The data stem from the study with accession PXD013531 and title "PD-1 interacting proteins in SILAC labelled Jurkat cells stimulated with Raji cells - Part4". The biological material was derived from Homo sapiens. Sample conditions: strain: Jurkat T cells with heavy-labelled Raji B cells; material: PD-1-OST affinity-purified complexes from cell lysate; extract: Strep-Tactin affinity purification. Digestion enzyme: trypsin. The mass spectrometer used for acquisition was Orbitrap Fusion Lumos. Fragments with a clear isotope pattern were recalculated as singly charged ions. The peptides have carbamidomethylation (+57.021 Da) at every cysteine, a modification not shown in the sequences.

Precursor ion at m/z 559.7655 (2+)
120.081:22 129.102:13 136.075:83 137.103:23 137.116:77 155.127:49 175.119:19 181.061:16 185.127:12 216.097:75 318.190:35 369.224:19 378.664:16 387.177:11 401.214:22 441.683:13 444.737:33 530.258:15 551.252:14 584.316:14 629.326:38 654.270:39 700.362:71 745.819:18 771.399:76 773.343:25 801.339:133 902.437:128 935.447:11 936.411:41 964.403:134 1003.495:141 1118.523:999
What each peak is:
ion	m/z
y1 +K(+8)	155.127
y2 +Y	318.190
y6^2	444.737
y7 +D	1003.495
b5	654.270
b6 +F	801.339
b7 +Y	964.403
y1-18	137.116
a6	773.343
a7	936.411
prec-17^2	551.252
prec	1118.523
Imm-F	120.081
Imm-Y	136.075
Likeliest peptide: DDR(+10)EQFYK(+8)
Reliability: confident
Calculated mass: 1117.5159 Da; Mass error: +0.5 ppm; Intensity explained: 75%; Bond coverage: 5 of 7; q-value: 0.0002